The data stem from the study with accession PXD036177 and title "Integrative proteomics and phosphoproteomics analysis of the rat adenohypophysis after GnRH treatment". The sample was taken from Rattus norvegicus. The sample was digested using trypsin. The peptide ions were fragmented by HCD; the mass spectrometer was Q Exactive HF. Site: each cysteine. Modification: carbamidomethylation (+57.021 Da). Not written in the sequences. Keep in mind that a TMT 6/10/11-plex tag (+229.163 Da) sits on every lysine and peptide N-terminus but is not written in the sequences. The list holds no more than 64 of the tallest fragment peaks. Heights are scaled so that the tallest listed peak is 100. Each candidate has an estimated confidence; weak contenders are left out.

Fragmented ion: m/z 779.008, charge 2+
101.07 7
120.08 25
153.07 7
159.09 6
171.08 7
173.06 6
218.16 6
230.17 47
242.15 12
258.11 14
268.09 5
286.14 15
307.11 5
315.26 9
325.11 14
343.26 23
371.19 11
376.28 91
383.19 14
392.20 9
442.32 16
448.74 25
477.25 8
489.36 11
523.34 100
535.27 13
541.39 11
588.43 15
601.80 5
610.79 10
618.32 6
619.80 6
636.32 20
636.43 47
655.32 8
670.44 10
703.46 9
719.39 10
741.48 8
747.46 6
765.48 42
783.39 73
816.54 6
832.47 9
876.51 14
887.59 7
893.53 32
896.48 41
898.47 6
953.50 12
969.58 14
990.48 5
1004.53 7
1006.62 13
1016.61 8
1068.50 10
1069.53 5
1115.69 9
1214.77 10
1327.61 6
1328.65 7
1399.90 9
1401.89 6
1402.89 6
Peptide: IVVEAIDVLK
Confidence: almost certain, 99%
Not ruled out: none close
Formula: C67[13C]8H131N13[15N]2O19
Residues whose order the peaks leave open: none
Peak labels: 376.28 is y1, 489.36 is y2, 588.43 is y3, 703.46 is y4, 816.54 is y5, 887.59 is y6, 1016.61 is y7, 1115.69 is y8, 1214.77 is y9, 343.26 is b1, 442.32 is b2, 541.39 is b3, 670.44 is b4, 741.48 is b5, 969.58 is b7, 315.26 is a1, 230.17 is tag ion